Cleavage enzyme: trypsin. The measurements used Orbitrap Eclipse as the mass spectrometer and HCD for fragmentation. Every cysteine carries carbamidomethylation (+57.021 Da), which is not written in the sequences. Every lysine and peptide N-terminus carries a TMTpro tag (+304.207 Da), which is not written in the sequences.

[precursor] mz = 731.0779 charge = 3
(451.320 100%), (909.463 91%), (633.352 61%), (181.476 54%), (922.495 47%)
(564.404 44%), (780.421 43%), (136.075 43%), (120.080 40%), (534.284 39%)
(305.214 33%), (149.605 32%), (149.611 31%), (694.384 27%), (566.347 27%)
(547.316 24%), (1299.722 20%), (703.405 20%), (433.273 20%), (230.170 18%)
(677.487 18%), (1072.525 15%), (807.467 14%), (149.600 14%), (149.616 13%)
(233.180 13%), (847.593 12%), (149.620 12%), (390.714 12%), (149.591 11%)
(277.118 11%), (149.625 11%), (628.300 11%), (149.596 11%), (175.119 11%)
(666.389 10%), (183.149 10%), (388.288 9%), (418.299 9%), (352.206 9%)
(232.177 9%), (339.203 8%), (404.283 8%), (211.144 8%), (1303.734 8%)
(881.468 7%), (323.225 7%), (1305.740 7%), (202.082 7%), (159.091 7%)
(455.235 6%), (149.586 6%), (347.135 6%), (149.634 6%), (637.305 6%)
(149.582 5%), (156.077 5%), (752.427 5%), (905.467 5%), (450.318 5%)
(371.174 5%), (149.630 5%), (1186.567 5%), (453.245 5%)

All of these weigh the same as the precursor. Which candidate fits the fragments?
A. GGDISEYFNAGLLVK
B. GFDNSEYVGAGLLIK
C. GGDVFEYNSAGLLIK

Candidate C.

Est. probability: 0.99
Annotation: Imm-F 120.080, Imm-Y 136.075, int(NS) 202.082, int(FE) 277.118, intact tag 305.214, y1 451.320, b3 534.284, y2 564.404, b4 633.352, y3 677.487, a5 752.427, b5 780.421, y5 847.593, a6 881.468, b6 909.463, b7 1072.525, b8 1186.567